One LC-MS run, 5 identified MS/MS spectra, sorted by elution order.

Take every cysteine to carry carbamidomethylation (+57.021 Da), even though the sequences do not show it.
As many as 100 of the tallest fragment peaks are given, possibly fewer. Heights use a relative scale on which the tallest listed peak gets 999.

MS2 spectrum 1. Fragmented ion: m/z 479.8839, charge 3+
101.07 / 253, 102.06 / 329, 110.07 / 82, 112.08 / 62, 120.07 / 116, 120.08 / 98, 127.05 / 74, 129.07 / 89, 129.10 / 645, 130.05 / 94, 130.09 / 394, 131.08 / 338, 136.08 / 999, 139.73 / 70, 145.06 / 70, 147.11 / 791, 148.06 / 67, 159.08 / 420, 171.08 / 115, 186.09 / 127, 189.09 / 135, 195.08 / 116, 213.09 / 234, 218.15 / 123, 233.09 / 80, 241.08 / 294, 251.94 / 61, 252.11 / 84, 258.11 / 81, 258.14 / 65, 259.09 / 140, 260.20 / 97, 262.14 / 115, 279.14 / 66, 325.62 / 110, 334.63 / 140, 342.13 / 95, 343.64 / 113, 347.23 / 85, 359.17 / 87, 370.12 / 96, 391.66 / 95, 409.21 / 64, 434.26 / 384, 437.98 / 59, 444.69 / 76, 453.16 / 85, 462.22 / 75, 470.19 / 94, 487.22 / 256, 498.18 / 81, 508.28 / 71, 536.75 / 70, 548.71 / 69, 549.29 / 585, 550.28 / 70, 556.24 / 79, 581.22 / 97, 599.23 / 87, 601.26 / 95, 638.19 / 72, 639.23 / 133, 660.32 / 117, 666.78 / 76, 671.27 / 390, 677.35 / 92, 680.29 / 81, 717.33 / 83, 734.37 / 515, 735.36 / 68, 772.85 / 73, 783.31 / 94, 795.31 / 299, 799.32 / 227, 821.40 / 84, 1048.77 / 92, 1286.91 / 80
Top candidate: QEEETSGQDSSLK, probability 0.99
Fragment matches: 101.07 -> a1 | 102.06 -> E immonium | 129.10 -> y1-H2O | 130.09 -> y1-NH3 | 147.11 -> y1 | 241.08 -> b2-NH3 | 258.11 -> b2 | 260.20 -> y2 | 347.23 -> y3 | 359.17 -> y7-NH3^2 | 370.12 -> b3-NH3 | 434.26 -> y4 | 498.18 -> b4-H2O | 549.29 -> y5 | 599.23 -> b5-H2O | 660.32 -> y6-NH3 | 677.35 -> y6 | 734.37 -> y7 | 821.40 -> y8

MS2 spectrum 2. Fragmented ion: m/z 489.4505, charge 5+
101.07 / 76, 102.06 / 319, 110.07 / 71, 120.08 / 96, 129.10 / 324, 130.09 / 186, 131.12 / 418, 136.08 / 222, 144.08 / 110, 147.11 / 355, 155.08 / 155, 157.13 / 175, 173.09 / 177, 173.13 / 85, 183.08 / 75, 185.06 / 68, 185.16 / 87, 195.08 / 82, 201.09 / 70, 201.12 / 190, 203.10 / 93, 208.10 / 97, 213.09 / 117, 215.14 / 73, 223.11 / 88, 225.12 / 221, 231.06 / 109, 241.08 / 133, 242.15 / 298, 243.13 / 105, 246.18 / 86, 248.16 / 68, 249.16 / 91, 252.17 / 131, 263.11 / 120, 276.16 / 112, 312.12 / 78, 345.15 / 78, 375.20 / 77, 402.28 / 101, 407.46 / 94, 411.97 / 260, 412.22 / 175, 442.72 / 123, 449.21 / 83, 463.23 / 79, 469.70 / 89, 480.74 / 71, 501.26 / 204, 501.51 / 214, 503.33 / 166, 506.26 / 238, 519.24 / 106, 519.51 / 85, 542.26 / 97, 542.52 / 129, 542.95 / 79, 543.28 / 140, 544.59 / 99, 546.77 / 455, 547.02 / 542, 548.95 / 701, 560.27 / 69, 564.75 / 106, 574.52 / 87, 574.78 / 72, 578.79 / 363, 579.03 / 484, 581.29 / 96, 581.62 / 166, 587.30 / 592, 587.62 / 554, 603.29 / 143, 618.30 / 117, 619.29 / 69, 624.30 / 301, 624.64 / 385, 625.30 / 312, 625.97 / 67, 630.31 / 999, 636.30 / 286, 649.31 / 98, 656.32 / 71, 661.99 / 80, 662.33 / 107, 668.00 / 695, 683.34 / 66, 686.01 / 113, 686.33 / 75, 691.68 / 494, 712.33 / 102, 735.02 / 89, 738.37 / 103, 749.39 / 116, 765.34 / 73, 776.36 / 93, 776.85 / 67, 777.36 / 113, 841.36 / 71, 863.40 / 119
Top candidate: LQEALEDERQARQDEETVRK, probability 0.90
Fragment matches: 101.07 -> Q immonium | 102.06 -> E immonium | 129.10 -> y1-H2O | 130.09 -> y1-NH3 | 147.11 -> y1 | 225.12 -> b2-NH3 | 242.15 -> b2 | 252.17 -> y4^2 | 402.28 -> y3 | 503.33 -> y4 | 548.95 -> y13^3 | 587.30 -> y14^3 | 630.31 -> y15^3 | 668.00 -> y16^3 | 691.68 -> y17^3

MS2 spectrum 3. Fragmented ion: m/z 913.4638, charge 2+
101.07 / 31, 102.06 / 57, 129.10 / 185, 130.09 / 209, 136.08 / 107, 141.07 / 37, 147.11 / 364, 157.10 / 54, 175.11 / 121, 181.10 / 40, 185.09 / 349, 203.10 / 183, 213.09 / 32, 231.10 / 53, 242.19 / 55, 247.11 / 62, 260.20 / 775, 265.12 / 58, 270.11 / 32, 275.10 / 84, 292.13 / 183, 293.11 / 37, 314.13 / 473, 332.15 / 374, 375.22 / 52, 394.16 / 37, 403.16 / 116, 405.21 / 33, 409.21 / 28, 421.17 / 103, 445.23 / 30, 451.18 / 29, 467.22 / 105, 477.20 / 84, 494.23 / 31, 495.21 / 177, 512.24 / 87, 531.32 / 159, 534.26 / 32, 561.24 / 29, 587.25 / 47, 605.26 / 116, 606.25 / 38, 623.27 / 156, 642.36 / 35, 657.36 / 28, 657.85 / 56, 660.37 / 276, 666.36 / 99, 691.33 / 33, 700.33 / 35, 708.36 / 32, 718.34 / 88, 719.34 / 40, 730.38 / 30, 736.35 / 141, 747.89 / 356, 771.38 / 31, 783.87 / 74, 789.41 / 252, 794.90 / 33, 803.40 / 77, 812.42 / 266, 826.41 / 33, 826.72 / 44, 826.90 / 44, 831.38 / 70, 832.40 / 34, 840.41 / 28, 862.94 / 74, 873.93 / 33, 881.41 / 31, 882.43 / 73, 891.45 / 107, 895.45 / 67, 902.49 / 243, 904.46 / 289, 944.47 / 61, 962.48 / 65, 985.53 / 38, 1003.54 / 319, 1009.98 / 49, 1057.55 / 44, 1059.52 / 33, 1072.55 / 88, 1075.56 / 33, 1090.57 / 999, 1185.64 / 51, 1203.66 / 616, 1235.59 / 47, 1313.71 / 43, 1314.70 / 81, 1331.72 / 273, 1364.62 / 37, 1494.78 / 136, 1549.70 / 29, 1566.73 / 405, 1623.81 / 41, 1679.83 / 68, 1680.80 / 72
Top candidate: TTEYQLSTLEERDIK, probability 0.99
Fragment matches: 101.07 -> Q immonium | 102.06 -> E immonium | 129.10 -> y1-H2O | 130.09 -> y1-NH3 | 136.08 -> Y immonium | 147.11 -> y1 | 175.11 -> a2 | 185.09 -> b2-H2O | 203.10 -> b2 | 213.09 -> internal TE-H2O | 231.10 -> internal TE | 242.19 -> y2-H2O | 260.20 -> y2 | 265.12 -> internal EY-CO | 275.10 -> internal EY-H2O | 292.13 -> internal YQ | 293.11 -> internal EY | 314.13 -> b3-H2O | 332.15 -> b3 | 375.22 -> y3 | 394.16 -> internal TEY | 403.16 -> internal EYQ-H2O | 405.21 -> internal YQL | 421.17 -> internal EYQ | 467.22 -> a4 | 477.20 -> b4-H2O | 495.21 -> b4 | 531.32 -> y4 | 534.26 -> internal EYQL | 605.26 -> b5-H2O | 623.27 -> b5 | 642.36 -> y5-H2O | 657.36 -> y11-H2O^2 | 657.85 -> y11-NH3^2 | 660.37 -> y5 | 666.36 -> y11^2 | 708.36 -> a6 | 718.34 -> b6-H2O | 736.35 -> b6 | 747.89 -> y12^2 | 783.87 -> b13^2 | 789.41 -> y6 | 803.40 -> y13-H2O^2 | 812.42 -> y13^2 | 840.41 -> b14^2 | 862.94 -> y14^2 | 902.49 -> y7 | 904.46 -> precursor-H2O^2 | 985.53 -> y8-H2O | 1003.54 -> y8 | 1072.55 -> y9-H2O | 1090.57 -> y9 | 1185.64 -> y10-H2O | 1203.66 -> y10 | 1313.71 -> y11-H2O | 1314.70 -> y11-NH3 | 1331.72 -> y11 | 1494.78 -> y12 | 1549.70 -> b13-NH3 | 1566.73 -> b13 | 1623.81 -> y13 | 1679.83 -> b14

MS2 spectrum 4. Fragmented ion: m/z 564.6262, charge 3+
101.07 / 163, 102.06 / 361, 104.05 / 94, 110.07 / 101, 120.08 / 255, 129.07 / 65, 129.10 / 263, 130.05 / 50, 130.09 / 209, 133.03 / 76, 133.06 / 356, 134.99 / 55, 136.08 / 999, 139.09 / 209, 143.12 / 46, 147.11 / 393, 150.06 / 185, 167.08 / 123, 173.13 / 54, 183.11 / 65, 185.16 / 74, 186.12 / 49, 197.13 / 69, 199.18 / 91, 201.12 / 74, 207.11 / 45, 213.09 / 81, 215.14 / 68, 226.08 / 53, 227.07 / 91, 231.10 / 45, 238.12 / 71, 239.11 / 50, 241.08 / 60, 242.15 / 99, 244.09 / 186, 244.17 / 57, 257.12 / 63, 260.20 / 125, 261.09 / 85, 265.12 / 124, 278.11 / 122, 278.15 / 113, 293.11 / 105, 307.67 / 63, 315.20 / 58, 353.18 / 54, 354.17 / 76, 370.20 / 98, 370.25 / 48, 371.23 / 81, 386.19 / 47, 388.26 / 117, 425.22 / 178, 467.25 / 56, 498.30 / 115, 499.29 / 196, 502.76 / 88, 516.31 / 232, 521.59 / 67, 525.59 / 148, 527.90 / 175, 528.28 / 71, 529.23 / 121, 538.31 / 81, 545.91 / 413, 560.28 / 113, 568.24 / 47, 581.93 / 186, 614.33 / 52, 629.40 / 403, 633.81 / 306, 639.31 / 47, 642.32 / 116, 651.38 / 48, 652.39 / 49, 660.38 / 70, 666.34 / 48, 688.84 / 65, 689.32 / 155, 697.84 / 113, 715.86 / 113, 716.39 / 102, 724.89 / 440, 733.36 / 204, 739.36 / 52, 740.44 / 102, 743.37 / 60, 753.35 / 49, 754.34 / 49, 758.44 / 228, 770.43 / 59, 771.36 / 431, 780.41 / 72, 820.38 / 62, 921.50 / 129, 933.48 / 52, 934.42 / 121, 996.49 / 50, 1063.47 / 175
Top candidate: DQERLEYEIQQLK, probability 0.99
Fragment matches: 101.07 -> Q immonium | 102.06 -> E immonium | 129.10 -> y1-H2O | 130.09 -> y1-NH3 | 136.08 -> Y immonium | 147.11 -> y1 | 226.08 -> b2-H2O | 227.07 -> b2-NH3 | 242.15 -> internal IQ | 244.09 -> b2 | 257.12 -> internal QQ | 260.20 -> y2 | 265.12 -> b4^2 | 293.11 -> internal EY | 315.20 -> y5^2 | 370.25 -> y3-H2O | 371.23 -> y3-NH3 | 386.19 -> b6^2 | 388.26 -> y3 | 498.30 -> y4-H2O | 499.29 -> y4-NH3 | 516.31 -> y4 | 528.28 -> internal ERLE | 529.23 -> b4 | 614.33 -> a5 | 629.40 -> y5 | 642.32 -> b5 | 660.38 -> y10^2 | 716.39 -> y11-NH3^2 | 724.89 -> y11^2 | 743.37 -> a6 | 753.35 -> b6-H2O | 754.34 -> b6-NH3 | 758.44 -> y6 | 771.36 -> b6 | 780.41 -> y12-NH3^2 | 921.50 -> y7 | 934.42 -> b7 | 1063.47 -> b8

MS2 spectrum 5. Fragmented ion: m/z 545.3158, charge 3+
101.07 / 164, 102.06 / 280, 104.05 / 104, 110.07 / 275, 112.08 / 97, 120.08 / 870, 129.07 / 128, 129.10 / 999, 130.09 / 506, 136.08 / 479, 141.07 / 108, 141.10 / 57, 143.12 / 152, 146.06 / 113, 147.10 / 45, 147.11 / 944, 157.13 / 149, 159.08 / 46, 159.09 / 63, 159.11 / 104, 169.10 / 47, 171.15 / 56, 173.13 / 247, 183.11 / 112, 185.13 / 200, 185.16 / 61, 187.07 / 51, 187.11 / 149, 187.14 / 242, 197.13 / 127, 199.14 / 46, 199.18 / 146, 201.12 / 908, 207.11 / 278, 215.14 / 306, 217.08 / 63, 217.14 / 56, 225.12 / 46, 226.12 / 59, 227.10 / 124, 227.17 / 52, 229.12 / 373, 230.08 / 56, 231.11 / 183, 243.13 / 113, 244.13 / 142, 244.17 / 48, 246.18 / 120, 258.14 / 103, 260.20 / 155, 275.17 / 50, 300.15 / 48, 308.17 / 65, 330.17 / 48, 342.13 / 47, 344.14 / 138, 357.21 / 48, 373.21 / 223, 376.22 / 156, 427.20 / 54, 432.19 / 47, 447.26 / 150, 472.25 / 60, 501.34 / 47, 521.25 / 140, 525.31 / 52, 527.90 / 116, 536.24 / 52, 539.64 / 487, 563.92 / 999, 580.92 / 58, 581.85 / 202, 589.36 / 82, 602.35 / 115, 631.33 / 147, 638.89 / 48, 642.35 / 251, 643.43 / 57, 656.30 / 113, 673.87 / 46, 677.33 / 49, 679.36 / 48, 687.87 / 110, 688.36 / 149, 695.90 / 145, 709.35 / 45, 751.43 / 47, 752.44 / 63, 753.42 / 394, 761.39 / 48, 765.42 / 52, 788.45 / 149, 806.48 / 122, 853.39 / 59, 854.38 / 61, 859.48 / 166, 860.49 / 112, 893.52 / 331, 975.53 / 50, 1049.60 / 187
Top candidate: KDDILGVSYNRLIK, probability 0.99
Fragment matches: 129.10 -> y1-H2O | 130.09 -> y1-NH3 | 136.08 -> Y immonium | 147.11 -> y1 | 187.14 -> y3^2 | 226.12 -> b2-H2O | 227.10 -> b2-NH3 | 244.13 -> b2 | 260.20 -> y2 | 342.13 -> b3-NH3 | 344.14 -> internal DDI | 447.26 -> y7^2 | 525.31 -> y9^2 | 539.64 -> precursor-NH3^3 | 581.85 -> y10^2 | 631.33 -> b11^2 | 642.35 -> b6 | 643.43 -> y5 | 679.36 -> b12-NH3^2 | 687.87 -> b12^2 | 688.36 -> b12^2 isotope | 695.90 -> y12^2 | 753.42 -> y13^2 | 806.48 -> y6 | 893.52 -> y7 | 1049.60 -> y9

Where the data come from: This one is from Homo sapiens. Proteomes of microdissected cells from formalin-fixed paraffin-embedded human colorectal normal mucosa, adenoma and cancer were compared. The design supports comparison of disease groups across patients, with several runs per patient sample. Experimental condition: material: colorectal tissue, microdissected cells (FFPE); clinical group: adenoma. Protease for the digest: trypsin. Fragmentation by HCD.